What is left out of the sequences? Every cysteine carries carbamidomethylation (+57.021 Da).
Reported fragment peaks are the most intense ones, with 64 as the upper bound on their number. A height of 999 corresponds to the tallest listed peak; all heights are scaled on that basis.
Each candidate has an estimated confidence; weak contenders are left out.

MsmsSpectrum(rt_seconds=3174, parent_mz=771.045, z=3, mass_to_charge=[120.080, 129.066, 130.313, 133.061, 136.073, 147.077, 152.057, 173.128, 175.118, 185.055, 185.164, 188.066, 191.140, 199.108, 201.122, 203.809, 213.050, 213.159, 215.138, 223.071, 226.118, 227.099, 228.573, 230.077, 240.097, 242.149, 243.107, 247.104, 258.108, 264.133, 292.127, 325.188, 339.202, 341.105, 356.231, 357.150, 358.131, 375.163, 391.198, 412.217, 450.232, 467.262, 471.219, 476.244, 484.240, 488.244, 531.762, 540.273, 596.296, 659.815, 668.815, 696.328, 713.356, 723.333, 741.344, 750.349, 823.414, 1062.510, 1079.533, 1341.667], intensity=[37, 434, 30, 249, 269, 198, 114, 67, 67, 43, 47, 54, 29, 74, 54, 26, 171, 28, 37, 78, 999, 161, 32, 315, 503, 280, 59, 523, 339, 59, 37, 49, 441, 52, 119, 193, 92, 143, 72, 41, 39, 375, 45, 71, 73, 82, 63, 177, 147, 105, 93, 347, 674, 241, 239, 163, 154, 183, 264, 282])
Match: EQPEKEPELQQYVPQLQNN (almost certain, 99%)
Modified residues: none
Chemical formula: C100H155N27O36
Monoisotopic mass: 2310.1128 Da
Intensity explained: 70%
Backbone bonds with an ion: 9 of 18
From protein: Eukaryotic translation initiation factor 3 subunit A (EIF3A, Q14152)
Residues: 416-434
Protein's organism: Homo sapiens
Peaks accounted for: 226.12: internal QP; 713.36: y(6); 247.10: y(2); 240.10: b(2)-18; 339.20: internal PQL; 467.26: internal PQLQ; 696.33: y(6)-17; 258.11: b(2); 230.08: y(2)-17; 242.15: internal LQ; 136.07: imm(Y); 133.06: y(1); 723.33: b(6)-18; 741.34: b(6); 357.15: y(3)-18; 1062.51: b(9)-18; 750.35: b(12)(2+); 375.16: y(3); 659.82: b(11)-18(2+); 668.82: b(11)(2+); 358.13: y(3)-17; 488.24: y(4); 484.24: internal PEKE; 391.20: internal QYV; 531.76: b(9)-18(2+); 264.13: internal QY-28; 243.11: internal QN; 325.19: internal VPQ; 471.22: y(4)-17; 292.13: internal QY

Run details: The biological material was derived from Homo sapiens. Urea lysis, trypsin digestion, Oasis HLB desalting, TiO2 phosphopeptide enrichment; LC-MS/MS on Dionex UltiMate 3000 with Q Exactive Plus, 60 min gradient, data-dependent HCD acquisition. The peptides result from digestion with trypsin. Acquisition instrument: Q Exactive Plus.